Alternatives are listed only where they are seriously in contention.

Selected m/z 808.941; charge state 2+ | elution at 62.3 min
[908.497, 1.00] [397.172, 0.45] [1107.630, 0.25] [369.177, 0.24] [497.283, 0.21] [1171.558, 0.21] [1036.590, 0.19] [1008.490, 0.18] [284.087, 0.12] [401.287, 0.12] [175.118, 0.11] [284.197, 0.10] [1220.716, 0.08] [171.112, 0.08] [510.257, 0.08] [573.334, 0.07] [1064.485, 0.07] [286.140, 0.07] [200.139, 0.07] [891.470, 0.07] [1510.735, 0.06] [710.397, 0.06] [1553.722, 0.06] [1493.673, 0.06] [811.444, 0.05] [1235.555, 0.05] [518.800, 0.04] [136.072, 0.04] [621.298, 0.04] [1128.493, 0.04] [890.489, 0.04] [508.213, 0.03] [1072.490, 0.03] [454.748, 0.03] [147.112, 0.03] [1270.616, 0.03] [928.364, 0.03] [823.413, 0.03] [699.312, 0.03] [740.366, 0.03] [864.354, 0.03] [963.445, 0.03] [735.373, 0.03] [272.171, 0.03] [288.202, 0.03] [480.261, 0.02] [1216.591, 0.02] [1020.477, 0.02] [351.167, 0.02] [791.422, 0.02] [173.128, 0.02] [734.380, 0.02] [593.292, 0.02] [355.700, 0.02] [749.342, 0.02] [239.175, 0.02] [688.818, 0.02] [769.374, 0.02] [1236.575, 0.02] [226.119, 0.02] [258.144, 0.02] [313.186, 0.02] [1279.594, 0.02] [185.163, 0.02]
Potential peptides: {"EN(-nh3)GLLAKPTHGDIIR": "likely"}
Peak assignments:
mz,ion
175.118,y1 +R
288.202,y2 +I
401.287,y3 +I
573.334,y5 +GD
710.397,y6 +H
811.444,y7 +T
908.497,y8 +P
454.748,y8^2+
1036.590,y9 +K
518.800,y9^2+
1107.630,y10 +A
1220.716,y11 +L
284.087,b3 +EN(-nh3)G
397.172,b4 +L
510.257,b5 +L
1216.591,b12
890.489,y8-H2O
891.470,y8-NH3
369.177,a4
171.112,GL internal
200.139,AK internal
284.197,GLL internal
286.140,GDI internal
508.213,PTHGD internal
621.298,PTHGDI internal

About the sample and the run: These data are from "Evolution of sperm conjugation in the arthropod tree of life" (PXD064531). The sample: organism: Cuerna striata; material: spermatostyles (pooled from several males); extract: SDS-PAGE gel slice, in-gel tryptic digest; fraction: gel slice 3. The proteins underwent trypsin digestion. The instrument was Orbitrap Fusion Lumos.